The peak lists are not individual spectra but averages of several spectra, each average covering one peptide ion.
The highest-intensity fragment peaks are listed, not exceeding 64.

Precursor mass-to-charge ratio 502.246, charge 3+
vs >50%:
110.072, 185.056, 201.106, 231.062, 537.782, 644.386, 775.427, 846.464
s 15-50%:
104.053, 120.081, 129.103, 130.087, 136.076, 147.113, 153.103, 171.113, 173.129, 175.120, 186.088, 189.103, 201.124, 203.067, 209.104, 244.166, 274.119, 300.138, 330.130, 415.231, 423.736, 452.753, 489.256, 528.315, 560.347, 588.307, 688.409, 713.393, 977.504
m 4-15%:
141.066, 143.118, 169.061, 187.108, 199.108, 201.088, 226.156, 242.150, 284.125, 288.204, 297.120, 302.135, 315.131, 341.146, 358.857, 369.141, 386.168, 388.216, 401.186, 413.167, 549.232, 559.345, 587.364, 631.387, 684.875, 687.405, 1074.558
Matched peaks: imm. M 104.05, int TP-CO 171.11, int VT-CO 173.13, y1 175.12, int TP 199.11, int VT 201.12, a2 203.07, b2 231.06, y2 288.20, int PMA 300.14, a3 302.14, b3 330.13, y7^2+ 388.22, int TPMA 401.19, b4-H2O 413.17, y8^2+ 423.74, y9^2+ 489.26, y10^2+ 537.78, y5 587.36, y11^2+ 588.31, y6 644.39, y7 775.43, y8 846.46, y9 977.50, y10 1074.56
Rank 1: DDVTPMAMGGNKLR
ID confidence: near certain
Modifications: none
Molecular formula: C61H105N19O21S2
Explained intensity: 51%
Organism: Escherichia coli
Residues whose order the peaks leave open: G10-K12

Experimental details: Sampled organism(s): Escherichia coli. For these spectra the fragmentation method was HCD.